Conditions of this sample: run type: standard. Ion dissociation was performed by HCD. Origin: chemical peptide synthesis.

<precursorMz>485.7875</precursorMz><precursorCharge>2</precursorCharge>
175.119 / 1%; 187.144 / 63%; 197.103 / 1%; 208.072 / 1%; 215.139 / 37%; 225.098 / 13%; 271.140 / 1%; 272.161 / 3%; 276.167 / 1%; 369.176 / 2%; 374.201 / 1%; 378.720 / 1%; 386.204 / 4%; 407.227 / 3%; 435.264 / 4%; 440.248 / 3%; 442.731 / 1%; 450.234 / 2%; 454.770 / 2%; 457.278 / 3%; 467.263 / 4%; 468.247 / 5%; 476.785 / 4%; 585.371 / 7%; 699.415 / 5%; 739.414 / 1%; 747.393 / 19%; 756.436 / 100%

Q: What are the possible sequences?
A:
  TIGNVPITR: 0.99

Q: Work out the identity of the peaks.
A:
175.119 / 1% y1; 187.144 / 63% a2; 197.103 / 1% n/a; 208.072 / 1% n/a; 215.139 / 37% b2; 225.098 / 13% n/a; 271.140 / 1% int. GNV; 272.161 / 3% b3; 276.167 / 1% y2; 369.176 / 2% b4-NH3; 374.201 / 1% n/a; 378.720 / 1% y7(2+); 386.204 / 4% b4; 407.227 / 3% n/a; 435.264 / 4% y8(2+); 440.248 / 3% n/a; 442.731 / 1% n/a; 450.234 / 2% n/a; 454.770 / 2% n/a; 457.278 / 3% n/a; 467.263 / 4% b5-H2O; 468.247 / 5% b5-NH3; 476.785 / 4% precursor-H2O(2+); 585.371 / 7% y5; 699.415 / 5% y6; 739.414 / 1% y7-NH3; 747.393 / 19% n/a; 756.436 / 100% y7